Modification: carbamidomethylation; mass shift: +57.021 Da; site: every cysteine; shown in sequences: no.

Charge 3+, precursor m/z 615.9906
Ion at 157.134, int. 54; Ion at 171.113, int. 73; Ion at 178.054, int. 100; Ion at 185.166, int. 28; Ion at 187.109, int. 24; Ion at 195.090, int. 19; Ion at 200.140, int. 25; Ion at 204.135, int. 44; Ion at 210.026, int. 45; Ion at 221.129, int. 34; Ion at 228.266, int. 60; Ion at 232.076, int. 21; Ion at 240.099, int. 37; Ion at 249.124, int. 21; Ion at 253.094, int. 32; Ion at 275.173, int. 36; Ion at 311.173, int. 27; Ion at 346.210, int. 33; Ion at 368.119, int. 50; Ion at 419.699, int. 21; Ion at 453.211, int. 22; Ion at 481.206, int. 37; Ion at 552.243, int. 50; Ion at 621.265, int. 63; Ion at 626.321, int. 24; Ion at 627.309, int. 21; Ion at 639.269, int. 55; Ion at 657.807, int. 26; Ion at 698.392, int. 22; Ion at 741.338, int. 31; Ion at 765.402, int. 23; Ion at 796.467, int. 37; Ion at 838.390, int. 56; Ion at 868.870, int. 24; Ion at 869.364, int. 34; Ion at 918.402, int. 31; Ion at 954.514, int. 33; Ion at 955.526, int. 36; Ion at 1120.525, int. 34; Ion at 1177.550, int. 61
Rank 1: VAFTGSTEVGHAIMVAAGK (prob. 0.90)
Mods: none | Calculated mass: 1844.9455 Da | Precursor mass error: +2.4 ppm | Matched intensity: 19% | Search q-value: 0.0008 | Neutral mass: 1844.950 Da | Order not shown by the fragments: V1-A2, F3-V9, G10-V15, G18-K19
Marked peaks:
y2 204.135
y3 275.173
y4 346.210
y10 954.514
b2 171.113
y2-NH3 187.109
y10 isotope 955.526

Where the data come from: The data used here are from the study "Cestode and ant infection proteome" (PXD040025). Sample origin: Temnothorax nylanderi. The enzyme used for digestion was trypsin. Fragment spectra were generated by HCD and measured on Q Exactive HF.